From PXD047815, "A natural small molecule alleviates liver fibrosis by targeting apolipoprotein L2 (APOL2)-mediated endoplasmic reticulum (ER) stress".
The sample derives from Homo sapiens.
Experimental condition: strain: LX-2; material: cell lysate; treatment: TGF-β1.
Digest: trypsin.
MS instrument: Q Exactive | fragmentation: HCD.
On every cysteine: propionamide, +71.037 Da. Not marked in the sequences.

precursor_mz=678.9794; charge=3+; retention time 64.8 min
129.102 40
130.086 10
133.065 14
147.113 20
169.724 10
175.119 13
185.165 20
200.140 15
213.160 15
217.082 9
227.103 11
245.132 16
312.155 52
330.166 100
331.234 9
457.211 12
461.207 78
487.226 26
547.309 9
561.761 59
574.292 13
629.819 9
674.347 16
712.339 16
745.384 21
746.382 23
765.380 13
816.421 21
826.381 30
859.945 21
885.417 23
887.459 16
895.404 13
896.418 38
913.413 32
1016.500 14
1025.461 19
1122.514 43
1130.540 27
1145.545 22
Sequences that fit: {"DNTRPGANSPEMW[Dioxidation]SEAIK": "high"}
Calculated monoisotopic mass: 2033.9113 Da | Mass error: +2.5 ppm | Intensity explained: 42% | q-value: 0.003 | Protein's organism: Homo sapiens | Neutral mass: 2033.916 Da
Peak identities: 129.102 y(1)-H2O; 130.086 y(1)-NH3; 147.113 y(1); 331.234 y(3); 457.211 b(9)++; 487.226 b(4); 547.309 y(5); 561.761 y(9)++; 712.339 b(7); 765.380 y(6); 826.381 b(8); 885.417 a(9); 895.404 b(9)-H2O; 896.418 y(7); 913.413 b(9); 1025.461 y(8); 1122.514 y(9)